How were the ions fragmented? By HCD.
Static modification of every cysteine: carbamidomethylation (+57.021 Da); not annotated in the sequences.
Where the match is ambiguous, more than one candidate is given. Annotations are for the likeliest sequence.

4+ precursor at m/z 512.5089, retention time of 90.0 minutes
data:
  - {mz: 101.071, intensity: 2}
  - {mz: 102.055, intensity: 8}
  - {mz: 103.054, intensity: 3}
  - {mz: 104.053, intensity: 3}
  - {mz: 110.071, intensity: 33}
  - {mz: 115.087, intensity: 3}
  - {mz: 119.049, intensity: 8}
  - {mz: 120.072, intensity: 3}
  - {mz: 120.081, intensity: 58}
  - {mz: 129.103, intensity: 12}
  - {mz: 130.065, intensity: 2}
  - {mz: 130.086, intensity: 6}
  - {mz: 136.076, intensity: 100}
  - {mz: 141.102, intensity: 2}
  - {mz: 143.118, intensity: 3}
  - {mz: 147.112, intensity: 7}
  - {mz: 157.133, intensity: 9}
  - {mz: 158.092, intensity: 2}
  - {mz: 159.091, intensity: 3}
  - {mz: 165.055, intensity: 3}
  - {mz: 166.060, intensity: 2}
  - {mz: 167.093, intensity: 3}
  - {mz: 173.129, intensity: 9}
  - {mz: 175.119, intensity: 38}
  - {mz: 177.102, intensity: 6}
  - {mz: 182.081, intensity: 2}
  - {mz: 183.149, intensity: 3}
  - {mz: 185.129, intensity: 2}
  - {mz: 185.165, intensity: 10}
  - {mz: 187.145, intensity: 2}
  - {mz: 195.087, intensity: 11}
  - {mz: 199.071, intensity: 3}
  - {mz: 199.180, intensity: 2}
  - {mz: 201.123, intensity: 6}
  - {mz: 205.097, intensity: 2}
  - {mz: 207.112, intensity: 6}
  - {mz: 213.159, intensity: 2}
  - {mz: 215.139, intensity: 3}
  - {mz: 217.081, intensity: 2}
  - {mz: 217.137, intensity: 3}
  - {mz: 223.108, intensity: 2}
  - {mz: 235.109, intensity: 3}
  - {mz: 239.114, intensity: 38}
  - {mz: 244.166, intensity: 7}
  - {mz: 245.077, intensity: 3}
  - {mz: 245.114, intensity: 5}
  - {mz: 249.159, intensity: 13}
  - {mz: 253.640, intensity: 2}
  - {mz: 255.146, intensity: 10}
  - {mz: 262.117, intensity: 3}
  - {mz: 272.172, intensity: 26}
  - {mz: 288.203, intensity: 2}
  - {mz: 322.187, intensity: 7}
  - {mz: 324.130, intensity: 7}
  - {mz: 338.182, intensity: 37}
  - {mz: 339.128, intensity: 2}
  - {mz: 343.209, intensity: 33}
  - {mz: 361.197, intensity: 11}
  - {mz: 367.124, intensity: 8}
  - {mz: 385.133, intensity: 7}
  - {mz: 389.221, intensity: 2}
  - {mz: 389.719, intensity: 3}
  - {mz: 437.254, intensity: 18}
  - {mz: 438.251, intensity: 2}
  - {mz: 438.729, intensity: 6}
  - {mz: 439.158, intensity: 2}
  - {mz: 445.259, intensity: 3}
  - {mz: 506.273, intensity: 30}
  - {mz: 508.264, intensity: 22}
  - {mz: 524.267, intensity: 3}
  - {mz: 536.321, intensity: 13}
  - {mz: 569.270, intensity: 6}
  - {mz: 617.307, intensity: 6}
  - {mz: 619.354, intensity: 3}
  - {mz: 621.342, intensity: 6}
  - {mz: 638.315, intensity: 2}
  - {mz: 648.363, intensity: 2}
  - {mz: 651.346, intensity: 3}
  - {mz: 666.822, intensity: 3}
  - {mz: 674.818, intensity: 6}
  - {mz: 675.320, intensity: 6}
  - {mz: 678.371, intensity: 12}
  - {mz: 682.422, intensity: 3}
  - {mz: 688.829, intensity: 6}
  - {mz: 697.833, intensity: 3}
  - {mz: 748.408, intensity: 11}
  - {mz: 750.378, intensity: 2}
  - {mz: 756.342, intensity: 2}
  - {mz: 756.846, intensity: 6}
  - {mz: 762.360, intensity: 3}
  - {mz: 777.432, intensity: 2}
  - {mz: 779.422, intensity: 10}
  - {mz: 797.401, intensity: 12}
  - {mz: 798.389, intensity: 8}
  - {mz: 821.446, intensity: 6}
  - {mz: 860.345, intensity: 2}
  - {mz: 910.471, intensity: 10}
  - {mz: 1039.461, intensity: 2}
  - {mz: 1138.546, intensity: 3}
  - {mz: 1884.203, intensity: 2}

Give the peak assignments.
ion	m/z
y1+ +R	175.119
y2+ +P	272.172
y3+ +A	343.209
y4+ +Y	506.273
y4++	253.640
y7+ +GSF	797.401
y8+ +L	910.471
y11++ +GEH	617.307
y12++ +D	674.818
y13++ +Y	756.342
b2+ +TH	239.114
b3+ +V	338.182
b4+ +V	437.254
b5+ +V	536.321
b10++	569.270
b13++ +LGS	697.833
y1-NH3+	158.092
y2-NH3+	255.146
b13-H2O++	688.829
int. SF-CO	207.112
int. SF	235.109
int. GEH	324.130
int. DGEH	439.158
immonium E	102.055
immonium H	110.071
immonium F	120.081
immonium Y	136.076
y12++ 13C	675.320

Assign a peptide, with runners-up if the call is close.
THVVVYDGEHLGSFYAPR
P(correct): 0.99

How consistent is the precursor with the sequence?
The m/z should be 512.5063 in theory, so the error is +5.2 ppm.